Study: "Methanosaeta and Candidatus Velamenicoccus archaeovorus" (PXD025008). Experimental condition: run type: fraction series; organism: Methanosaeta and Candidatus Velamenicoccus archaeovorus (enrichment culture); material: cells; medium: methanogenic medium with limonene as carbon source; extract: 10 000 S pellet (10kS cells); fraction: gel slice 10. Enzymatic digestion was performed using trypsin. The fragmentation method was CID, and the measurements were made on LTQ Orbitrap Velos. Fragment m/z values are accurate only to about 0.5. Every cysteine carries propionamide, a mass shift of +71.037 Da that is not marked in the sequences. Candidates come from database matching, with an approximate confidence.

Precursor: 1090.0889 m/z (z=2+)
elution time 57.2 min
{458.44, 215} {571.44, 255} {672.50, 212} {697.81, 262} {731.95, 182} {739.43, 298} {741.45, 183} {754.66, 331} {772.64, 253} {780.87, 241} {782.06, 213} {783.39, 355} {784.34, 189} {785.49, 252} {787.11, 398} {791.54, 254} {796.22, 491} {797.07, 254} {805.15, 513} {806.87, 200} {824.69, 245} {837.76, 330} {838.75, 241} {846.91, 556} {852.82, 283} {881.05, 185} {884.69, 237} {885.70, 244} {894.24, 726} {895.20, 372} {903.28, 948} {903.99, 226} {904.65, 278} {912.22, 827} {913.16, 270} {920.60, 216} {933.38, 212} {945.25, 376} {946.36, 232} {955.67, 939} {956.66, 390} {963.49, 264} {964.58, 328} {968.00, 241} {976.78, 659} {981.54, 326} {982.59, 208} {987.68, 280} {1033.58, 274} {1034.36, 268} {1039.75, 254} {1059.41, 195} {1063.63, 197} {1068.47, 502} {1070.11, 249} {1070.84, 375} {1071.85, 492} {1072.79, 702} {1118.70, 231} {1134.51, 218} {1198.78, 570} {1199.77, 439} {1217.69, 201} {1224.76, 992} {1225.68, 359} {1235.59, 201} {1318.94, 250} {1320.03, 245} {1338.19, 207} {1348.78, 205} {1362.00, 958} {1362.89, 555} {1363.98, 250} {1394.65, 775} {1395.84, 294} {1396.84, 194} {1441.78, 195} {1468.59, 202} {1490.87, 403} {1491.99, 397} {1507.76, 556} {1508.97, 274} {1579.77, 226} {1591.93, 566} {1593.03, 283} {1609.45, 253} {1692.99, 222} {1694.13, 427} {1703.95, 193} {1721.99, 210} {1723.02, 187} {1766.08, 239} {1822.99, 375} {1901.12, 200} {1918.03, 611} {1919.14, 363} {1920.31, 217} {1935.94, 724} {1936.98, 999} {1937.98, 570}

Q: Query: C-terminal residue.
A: Lysine, K.

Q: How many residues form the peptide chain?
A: Peptide length = 19 residues.

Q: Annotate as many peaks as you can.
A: 458.44 -> y4, 571.44 -> y5, 672.50 -> y6, 785.49 -> y7, 955.67 -> y9, 1070.84 -> y10, 1198.78 -> y11, 1362.00 -> y12, 1490.87 -> y13, 1591.93 -> y14, 1692.99 -> y15, 846.91 -> y15 2+, 976.78 -> y17 2+, 1033.58 -> y18 2+, 981.54 -> b8, 1394.65 -> b12, 697.81 -> b12 2+, 1507.76 -> b13, 805.15 -> b14 2+, 1721.99 -> b15, 1822.99 -> b16, 1935.94 -> b17, 963.49 -> b8-H2O, 1703.95 -> b15-H2O, 1918.03 -> b17-H2O, 956.66 -> y9 M+1, 982.59 -> b8 M+1, 1199.77 -> y11 M+1, 1362.89 -> y12 M+1, 1395.84 -> b12 M+1, 1491.99 -> y13 M+1, 1593.03 -> y14 M+1, 1723.02 -> b15 M+1, 1919.14 -> b17-H2O M+1, 1936.98 -> b17 M+1

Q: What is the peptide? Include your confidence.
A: INQMTTEYKDGILTITIPK, 99%

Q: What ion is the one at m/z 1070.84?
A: m/z 1070.84: y10, the last 10 residues (DGILTITIPK), charge 1+.